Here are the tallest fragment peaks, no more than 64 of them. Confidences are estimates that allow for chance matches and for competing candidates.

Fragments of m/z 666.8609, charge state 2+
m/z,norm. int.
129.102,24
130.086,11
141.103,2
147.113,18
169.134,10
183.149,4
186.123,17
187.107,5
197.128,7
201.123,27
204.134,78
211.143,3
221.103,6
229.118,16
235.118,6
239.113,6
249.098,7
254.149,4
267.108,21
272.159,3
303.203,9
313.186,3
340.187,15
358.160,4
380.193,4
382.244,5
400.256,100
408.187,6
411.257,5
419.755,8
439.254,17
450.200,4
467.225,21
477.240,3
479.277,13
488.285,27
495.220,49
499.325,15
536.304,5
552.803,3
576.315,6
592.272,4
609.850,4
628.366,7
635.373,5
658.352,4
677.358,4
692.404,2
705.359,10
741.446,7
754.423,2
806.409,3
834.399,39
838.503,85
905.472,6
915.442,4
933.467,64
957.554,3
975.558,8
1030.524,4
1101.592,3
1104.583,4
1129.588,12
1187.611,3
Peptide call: DLEHPIEVPVGK
Certainty: firm, 99%
Modifications: none
Matched intensity: 93%
Bond coverage: 10 of 11
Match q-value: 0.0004
Measured neutral mass: 1331.707 Da
Fragment ions: 129.102 y1-H2O, 130.086 y1-NH3, 147.113 y1, 169.134 int VP-CO, 183.149 int PI-CO, 186.123 y2-H2O, 187.107 y2-NH3, 197.128 int VP, 201.123 a2, 204.134 y2, 211.143 int PI, 229.118 b2, 235.118 int HP, 239.113 int EH-CO, 249.098 int EH-H2O, 254.149 int PVG, 267.108 int EH, 303.203 y3, 340.187 int PIE, 358.160 b3, 380.193 int LEH, 382.244 y4-H2O, 400.256 y4, 419.755 y8^2, 439.254 int PIEV, 467.225 a4, 479.277 y9-H2O^2, 488.285 y9^2, 495.220 b4, 499.325 y5, 536.304 int PIEVP, 552.803 y10^2, 592.272 b5, 628.366 y6, 635.373 int PIEVPV, 658.352 parent-NH3^2, 677.358 a6, 705.359 b6, 741.446 y7, 806.409 a7, 834.399 b7, 838.503 y8, 905.472 a8, 933.467 b8, 957.554 y9-H2O, 975.558 y9, 1030.524 b9, 1101.592 a10, 1129.588 b10

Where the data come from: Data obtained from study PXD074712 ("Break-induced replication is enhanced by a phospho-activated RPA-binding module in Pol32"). The study's record names Escherichia coli and Saccharomyces cerevisiae. The study asks whether the Pol32 subunit of DNA polymerase delta contains a phosphorylation-regulated RPA-binding module that promotes break-induced replication. Recombinant Trx-Pol32 RBM fusion protein, expressed in E. coli, was phosphorylated in vitro by different TAP-tagged yeast kinases. Phosphorylation sites were then mapped by mass spectrometry. The sample: material: recombinant Trx-Pol32 RBM (aa 248-264) fusion protein expressed in E. coli; treatment: in vitro kinase reaction with TAP-tagged Cka2. The peptides result from digestion with trypsin. Measured on Orbitrap Exploris 480 (HCD).